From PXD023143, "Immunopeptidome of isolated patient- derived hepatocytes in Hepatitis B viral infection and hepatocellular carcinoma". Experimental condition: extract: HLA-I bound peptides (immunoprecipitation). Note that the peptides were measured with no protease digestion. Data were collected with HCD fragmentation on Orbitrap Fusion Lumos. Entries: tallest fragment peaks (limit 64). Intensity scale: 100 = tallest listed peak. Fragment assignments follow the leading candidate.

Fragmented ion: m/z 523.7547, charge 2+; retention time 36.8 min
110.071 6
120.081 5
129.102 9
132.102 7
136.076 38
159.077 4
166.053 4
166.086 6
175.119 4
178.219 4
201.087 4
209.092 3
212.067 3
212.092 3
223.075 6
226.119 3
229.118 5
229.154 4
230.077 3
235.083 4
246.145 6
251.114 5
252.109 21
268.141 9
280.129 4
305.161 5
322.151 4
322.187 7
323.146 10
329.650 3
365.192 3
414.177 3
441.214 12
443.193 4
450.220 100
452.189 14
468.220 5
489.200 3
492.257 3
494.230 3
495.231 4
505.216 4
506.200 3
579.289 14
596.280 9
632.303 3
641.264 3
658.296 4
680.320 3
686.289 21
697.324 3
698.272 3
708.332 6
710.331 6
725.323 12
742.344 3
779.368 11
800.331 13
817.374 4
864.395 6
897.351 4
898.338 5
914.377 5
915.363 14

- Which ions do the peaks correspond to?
  y1 +F (166.086), y2 +R (322.187), y5 +GAE (579.289), y6 +E (708.332), y7 +A (779.368), b2 +(pyro)-QR (268.141), b4 +AE (468.220), b6 +GA (596.280), b7 +E (725.323), b8 2+ +R (441.214), y2-NH3 (305.161), b2-NH3 (251.114), b3-NH3 (322.151), b8-NH3 (864.395), a7 (697.324), immonium F (120.081)

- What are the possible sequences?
  (pyro)-QRAEGAERF
Certainty: 99%

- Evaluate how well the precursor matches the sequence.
  Error +0.7 ppm vs. calculated m/z 523.7543.

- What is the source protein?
  Endonuclease domain-containing 1 protein (ENDOD1, O94919), residues 57 to 65.